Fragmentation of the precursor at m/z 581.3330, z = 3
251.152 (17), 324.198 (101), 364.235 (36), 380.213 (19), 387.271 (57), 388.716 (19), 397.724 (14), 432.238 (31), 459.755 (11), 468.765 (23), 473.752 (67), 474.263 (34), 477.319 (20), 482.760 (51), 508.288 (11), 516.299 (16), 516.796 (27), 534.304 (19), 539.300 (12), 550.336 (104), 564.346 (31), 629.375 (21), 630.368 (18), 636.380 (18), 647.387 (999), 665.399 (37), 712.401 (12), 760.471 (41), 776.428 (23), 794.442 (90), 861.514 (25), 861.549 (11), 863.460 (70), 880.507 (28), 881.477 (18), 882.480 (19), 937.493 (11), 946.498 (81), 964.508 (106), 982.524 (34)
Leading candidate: IHLISTQ(deam)STIPYVLR (confidence 0.99)
Modified residues: deamidation on Q7
Elemental formula: C80H132N20O23
Monoisotopic mass: 1740.9774 Da
Error: -0.1 ppm
Bond coverage: 11 of 14
Organism: Bos taurus
Observed mass: 1740.977 Da
Fragment annotation: 251.15 is b_2, 324.20 is y_5++, 364.24 is b_3, 387.27 is y_3, 388.72 is b_7-H2O++, 397.72 is b_7++, 432.24 is b_8-H2O++, 477.32 is b_4, 482.76 is b_9-H2O++, 539.30 is y_9++, 550.34 is y_4, 564.35 is b_5, 630.37 is y_5-NH3, 647.39 is y_5, 665.40 is b_6, 760.47 is y_6, 776.43 is b_7-H2O, 794.44 is b_7, 861.51 is y_7, 863.46 is b_8-H2O, 881.48 is b_8, 882.48 is b_8 13C, 964.51 is b_9-H2O, 982.52 is b_9

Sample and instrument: The sample under study is from Bos taurus. Conditions of this sample: material: feces; setting: rewilded free-ranging herd, forest and coastal foraging; extract: microbial cell protein, in-gel tryptic digest. The enzyme used for digestion was trypsin. Recorded on timsTOF Pro.